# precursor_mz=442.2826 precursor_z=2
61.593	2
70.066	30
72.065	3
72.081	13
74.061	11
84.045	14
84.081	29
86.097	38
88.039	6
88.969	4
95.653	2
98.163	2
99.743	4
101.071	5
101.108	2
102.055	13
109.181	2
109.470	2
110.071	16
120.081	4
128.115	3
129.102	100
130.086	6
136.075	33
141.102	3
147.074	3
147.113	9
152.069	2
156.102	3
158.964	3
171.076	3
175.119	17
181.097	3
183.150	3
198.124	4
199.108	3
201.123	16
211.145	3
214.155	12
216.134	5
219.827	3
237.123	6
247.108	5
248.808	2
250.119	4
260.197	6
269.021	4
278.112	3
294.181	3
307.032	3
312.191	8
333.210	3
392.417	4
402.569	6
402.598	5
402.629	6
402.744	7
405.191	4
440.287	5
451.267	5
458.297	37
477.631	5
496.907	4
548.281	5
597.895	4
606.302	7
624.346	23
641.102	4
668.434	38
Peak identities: y1 = 147.113, y2 = 260.197, y4 = 458.297, y6 = 668.434, b2 = 216.134, y1-18 = 129.102, y1-17 = 130.086, y4-18 = 440.287, b2-18 = 198.124, b2-17 = 199.108, int. LPT-18 = 294.181, int. LPT = 312.191, Imm-P = 70.066, Imm-T = 74.061, Imm-K-17 = 84.081, Imm-L/I = 86.097, Imm-K = 101.108
Potential peptides: {"SKPLPTLK": "good, 95%"}
Molecular formula: C41H74N10O11 | Precursor mass error: -3.6 ppm | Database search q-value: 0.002 | Residues whose order the peaks leave open: S1-K2, P3-L4, P5-T6

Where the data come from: The sample is from Schistosoma mansoni. Recorded for this sample: material: esophageal fragment of adult worm; time: adult, 45 days after mouse infection. Digestion: trypsin. Instrument used: Q Exactive HF.